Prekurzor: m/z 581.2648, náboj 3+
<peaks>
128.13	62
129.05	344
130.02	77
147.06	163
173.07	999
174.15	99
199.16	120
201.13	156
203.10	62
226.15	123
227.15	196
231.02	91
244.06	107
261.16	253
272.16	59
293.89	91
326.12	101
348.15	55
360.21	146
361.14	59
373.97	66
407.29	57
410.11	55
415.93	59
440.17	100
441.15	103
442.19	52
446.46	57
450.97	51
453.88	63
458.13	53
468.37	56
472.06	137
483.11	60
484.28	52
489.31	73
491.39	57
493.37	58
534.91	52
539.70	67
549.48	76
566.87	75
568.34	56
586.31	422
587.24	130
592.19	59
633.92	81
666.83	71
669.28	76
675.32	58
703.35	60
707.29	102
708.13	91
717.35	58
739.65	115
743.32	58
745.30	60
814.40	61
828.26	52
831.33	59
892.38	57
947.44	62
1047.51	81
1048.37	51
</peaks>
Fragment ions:
147.06 y1
261.16 y2
360.21 y3
489.31 y4
586.31 y5
293.89 y5^2+
947.44 y8
566.87 y10^2+
201.13 b2
348.15 b3
129.05 y1-H2O
244.06 y2-NH3
568.34 y5-H2O
814.40 y7-H2O
592.19 b5-H2O
892.38 b8-H2O
173.07 a2
587.24 y5 M+1
Best match: SIM(+15.99)M(+15.99)DGKDVM(+15.99)PEVNK
Confidence in the match: 0.99
Elemental formula: C70H120N18O27S3
Theoretical neutral mass: 1740.7732 Da
Precursor error: -0.4 ppm
Backbone bonds with an ion: 9 of 14
Taxon: Rattus norvegicus
Observed mass: 1740.773 Da
Residues whose order the peaks leave open: S1-I2, M4-D5, G6-K7, D8-M10

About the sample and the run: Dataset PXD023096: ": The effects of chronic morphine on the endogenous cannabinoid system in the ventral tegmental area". The sample was obtained from Rattus norvegicus. Conditions of this sample: strain: Sprague Dawley; material: ventral tegmental area tissue; extract: RIPA lysate, SDS-PAGE in-gel trypsin digest. Acquisition was done on Orbitrap Fusion Lumos. Fragments were measured at unit resolution, so match them within 0.5 m/z.